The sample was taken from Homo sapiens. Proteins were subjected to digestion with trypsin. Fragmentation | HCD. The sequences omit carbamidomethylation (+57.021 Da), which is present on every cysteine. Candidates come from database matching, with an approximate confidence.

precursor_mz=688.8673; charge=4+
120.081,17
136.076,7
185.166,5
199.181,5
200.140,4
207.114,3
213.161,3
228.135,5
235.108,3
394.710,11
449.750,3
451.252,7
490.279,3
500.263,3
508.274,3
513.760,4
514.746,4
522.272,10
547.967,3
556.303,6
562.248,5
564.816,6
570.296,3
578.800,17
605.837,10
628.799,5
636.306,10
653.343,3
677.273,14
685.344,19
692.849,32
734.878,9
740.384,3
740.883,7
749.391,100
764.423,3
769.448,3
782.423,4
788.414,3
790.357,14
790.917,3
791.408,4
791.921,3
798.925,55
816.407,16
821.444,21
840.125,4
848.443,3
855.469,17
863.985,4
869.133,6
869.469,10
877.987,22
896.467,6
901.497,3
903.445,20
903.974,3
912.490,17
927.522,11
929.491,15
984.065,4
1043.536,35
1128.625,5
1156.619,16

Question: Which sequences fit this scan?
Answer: FSVRYYLNLVLIDEEERRYFK - 0.99

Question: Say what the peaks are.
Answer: {"120.081": "immonium F", "136.076": "immonium Y", "185.166": "int(LV-CO)", "200.140": "int(LN-CO)", "207.114": "a2", "213.161": "int(LV)", "228.135": "int(LN)", "235.108": "b2", "449.750": "y6++", "490.279": "b4", "513.760": "b8-NH3++", "522.272": "b8++", "570.296": "b9-NH3++", "636.306": "y9++", "653.343": "b5", "692.849": "y10++", "740.384": "y11-H2O++", "740.883": "y11-NH3++", "749.391": "y11++", "769.448": "y5", "788.414": "a6", "798.925": "y12++", "816.407": "b6", "840.125": "y19+++", "855.469": "y13++", "869.133": "y20+++", "869.469": "y20+++ iso1", "901.497": "a7", "903.974": "y14-NH3++", "912.490": "y14++", "929.491": "b7", "1043.536": "b8", "1128.625": "a9", "1156.619": "b9"}